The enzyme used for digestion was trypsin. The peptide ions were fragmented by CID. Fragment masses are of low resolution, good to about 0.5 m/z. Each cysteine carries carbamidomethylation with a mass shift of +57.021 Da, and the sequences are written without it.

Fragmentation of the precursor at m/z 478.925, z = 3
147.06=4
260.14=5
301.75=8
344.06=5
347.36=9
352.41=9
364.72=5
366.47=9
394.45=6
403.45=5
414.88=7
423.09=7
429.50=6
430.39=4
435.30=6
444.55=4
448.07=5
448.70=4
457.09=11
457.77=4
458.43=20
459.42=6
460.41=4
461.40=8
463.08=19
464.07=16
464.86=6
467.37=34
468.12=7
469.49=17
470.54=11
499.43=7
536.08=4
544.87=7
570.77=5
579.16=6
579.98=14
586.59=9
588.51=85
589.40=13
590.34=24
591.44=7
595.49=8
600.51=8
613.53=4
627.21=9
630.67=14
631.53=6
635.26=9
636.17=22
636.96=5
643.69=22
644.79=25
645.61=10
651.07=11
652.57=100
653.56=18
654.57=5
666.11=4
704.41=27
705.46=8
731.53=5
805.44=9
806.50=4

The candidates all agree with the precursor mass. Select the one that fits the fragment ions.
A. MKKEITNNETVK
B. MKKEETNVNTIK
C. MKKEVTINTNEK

Answer: A

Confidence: high, 99%
Fragment ions: {"147.06": "y1", "260.14": "b2", "347.36": "y3", "366.47": "b6²⁺", "403.45": "y7²⁺", "458.43": "y4-H2O", "459.42": "y4-H2O+i", "499.43": "b4-H2O", "544.87": "b9²⁺", "586.59": "b10-H2O²⁺", "588.51": "y10²⁺", "590.34": "y5", "591.44": "y5+i", "595.49": "b10²⁺", "644.79": "b11²⁺", "652.57": "y11²⁺", "704.41": "y6", "705.46": "y6+i", "731.53": "b6", "805.44": "y7", "806.50": "y7+i"}